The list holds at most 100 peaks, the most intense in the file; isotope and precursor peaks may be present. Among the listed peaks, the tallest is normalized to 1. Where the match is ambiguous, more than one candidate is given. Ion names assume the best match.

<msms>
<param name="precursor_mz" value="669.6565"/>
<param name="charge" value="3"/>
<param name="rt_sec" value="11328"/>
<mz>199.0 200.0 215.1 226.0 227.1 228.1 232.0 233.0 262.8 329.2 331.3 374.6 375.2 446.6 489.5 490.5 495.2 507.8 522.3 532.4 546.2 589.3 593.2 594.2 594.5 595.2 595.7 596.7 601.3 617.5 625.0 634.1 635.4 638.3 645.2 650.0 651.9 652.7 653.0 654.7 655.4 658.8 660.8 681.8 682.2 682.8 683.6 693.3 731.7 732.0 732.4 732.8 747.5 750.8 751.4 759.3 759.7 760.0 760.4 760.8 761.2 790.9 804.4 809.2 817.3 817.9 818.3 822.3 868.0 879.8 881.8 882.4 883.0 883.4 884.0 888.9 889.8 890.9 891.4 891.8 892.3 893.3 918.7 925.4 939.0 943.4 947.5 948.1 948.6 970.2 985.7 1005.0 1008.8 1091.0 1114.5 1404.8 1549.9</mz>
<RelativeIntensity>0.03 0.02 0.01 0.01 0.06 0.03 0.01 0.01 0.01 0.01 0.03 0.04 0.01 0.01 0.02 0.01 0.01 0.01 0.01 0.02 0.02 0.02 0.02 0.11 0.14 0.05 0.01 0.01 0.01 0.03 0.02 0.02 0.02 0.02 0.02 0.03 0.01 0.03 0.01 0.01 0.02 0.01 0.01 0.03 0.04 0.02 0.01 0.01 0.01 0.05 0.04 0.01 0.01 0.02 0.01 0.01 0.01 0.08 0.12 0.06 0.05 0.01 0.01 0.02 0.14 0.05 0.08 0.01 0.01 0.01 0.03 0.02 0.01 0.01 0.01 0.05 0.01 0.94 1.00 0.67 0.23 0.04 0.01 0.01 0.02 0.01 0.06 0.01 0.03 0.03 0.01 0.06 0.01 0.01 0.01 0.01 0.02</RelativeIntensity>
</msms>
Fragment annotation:
y11²⁺	682.2
y13²⁺ +GV	760.0
y14²⁺ +D	817.3
y15²⁺ +F	890.9
y15³⁺	594.5
y16²⁺ +I	947.5
b2 +II	227.1
Assignment: IIFDGVNSAFHLWC[+57.0215]N[+0.9840]GR (90%)
Modifications: carbamidomethylation on C14 and deamidation on N15 | Error: +0.4 ppm | Explained intensity: 28% | Bonds covered: 5 of 16 | Organism: Escherichia coli | Neutral mass: 2005.948 Da | Stretches of unproven order: G5-V6, N7-R17

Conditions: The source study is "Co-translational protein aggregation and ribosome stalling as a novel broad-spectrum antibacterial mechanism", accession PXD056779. The biological material was derived from Escherichia coli. The sample: material: cells. enzyme=trypsin. Instrument for these spectra: LTQ Orbitrap Elite. Low-resolution MS/MS; allow 0.5 m/z on fragment masses.